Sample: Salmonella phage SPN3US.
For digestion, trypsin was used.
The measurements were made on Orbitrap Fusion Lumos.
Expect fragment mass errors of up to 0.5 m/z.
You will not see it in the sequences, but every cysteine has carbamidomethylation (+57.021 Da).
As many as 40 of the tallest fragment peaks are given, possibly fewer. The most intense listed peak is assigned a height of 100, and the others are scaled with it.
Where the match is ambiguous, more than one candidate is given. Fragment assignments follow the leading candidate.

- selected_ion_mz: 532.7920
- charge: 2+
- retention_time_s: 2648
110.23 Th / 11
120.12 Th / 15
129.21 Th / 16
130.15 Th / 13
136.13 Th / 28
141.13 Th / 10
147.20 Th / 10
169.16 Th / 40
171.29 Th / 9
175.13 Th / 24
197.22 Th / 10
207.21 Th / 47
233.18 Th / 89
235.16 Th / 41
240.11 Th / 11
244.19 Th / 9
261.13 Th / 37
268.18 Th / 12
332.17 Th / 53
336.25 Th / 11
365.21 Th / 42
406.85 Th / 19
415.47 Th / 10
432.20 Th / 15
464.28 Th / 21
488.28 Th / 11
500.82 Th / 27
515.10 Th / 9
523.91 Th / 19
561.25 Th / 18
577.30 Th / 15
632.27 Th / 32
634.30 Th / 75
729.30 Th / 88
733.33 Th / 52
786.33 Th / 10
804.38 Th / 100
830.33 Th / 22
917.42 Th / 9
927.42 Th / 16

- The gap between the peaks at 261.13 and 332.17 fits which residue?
  The gap comes to 71.04. The residue that fits is alanine (A), residue mass 71.04.

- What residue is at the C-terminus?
  It is arginine (R).

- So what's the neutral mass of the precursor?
  The calculation (m/z − 1.00728) × 2 returns 1063.569 Da.

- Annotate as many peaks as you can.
  175.13	y1 +R
577.30	y5
634.30	y6 +G
733.33	y7 +V
804.38	y8 +A
917.42	y9 +I
261.13	b2 +M[Oxidation]I
332.17	b3 +A
488.28	b5 +VG
120.12	a1
233.18	a2
561.25	a6
523.91	parent-H2O²⁺

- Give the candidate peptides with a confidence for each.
  M[Oxidation]IAVGTLSTR - 98%

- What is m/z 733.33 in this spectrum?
  The signal at m/z 733.33 is annotated y7: the last 7 residues (VGTLSTR), charge 1+.